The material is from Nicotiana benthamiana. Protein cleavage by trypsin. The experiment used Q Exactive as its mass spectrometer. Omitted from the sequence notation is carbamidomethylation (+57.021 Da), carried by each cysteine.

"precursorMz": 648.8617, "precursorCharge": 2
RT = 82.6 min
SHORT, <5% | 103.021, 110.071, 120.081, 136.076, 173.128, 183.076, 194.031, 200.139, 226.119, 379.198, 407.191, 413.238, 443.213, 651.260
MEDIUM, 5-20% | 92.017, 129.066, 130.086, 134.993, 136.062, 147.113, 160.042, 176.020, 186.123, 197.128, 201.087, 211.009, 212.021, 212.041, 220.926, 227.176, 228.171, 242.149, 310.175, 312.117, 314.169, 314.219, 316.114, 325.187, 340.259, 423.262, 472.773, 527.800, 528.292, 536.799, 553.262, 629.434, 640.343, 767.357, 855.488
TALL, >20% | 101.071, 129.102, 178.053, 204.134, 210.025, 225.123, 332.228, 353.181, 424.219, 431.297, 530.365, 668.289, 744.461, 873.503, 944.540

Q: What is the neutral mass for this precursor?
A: Result 1295.709 Da; calc: (m/z − 1.00728) × 2.

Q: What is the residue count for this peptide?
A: A total of 12 residues.

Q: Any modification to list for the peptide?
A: Yes, cyclisation to pyroglutamate on the N-terminus.

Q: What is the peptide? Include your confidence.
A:
  [-17.0265]-QLQAEDVVVKGK, 0.99

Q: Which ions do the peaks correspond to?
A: 147.113: y1 | 204.134: y2 | 332.228: y3 | 431.297: y4 | 530.365: y5 | 629.434: y6 | 744.461: y7 | 873.503: y8 | 944.540: y9 | 472.773: y9(2+) | 536.799: y10(2+) | 225.123: b2 | 353.181: b3 | 424.219: b4 | 553.262: b5 | 668.289: b6 | 767.357: b7 | 129.102: y1-H2O | 130.086: y1-NH3 | 186.123: y2-H2O | 314.219: y3-H2O | 855.488: y8-H2O | 527.800: y10-H2O(2+) | 528.292: y10-NH3(2+) | 407.191: b4-NH3 | 651.260: b6-NH3 | 197.128: a2 | 325.187: a3 | 640.343: precursor-NH3(2+) | 183.076: int(AE-H2O) | 201.087: int(AE) | 228.171: int(VK) | 242.149: int(LQ) | 314.169: int(DVV) | 316.114: int(AED) | 413.238: int(DVVV) | 443.213: int(EDVV) | 101.071: imm(Q)

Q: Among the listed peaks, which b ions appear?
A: b2, b3, b4, b5, b6 and b7.